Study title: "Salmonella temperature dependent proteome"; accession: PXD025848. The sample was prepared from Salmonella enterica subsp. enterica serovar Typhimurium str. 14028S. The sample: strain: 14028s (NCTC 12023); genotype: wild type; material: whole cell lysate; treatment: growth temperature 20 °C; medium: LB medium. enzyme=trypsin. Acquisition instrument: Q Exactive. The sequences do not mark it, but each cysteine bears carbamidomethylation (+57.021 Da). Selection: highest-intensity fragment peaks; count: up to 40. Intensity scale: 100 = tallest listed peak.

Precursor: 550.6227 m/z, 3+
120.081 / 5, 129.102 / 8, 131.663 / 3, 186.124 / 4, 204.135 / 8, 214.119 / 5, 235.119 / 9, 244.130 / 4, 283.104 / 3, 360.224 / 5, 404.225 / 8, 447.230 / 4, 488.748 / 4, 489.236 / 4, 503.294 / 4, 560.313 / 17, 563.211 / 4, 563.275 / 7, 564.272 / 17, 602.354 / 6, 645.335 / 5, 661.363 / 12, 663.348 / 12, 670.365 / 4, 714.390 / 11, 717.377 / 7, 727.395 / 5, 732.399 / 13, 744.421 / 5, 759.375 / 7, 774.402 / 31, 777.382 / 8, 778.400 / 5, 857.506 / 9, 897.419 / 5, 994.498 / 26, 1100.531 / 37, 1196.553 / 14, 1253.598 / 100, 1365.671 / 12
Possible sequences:
1. HPSEIVNVGDEINVK (99%)
PTMs: none
Formula: C71H116N20O25
Precursor error: +2.6 ppm
Stretches of unproven order: H1-P2, S3-I5, E11-I12, N13-K15
Interpreted peaks: 360.224: y(3), 602.354: y(5), 717.377: y(6), 774.402: y(7), 235.119: b(2), 564.272: b(5), 663.348: b(6), 777.382: b(7), 129.102: y(1)-H2O, 645.335: b(6)-H2O, 759.375: b(7)-H2O
Further peaks fit a co-eluting peptide: IIREHEDTMAGIVATGVTQR, charge 4, m/z 550.04; its peaks: 404.225: y(3), 503.294: y(4), 560.313: y(5), 661.363: y(6), 732.399: y(7), 994.498: b(8), 1253.598: b(11)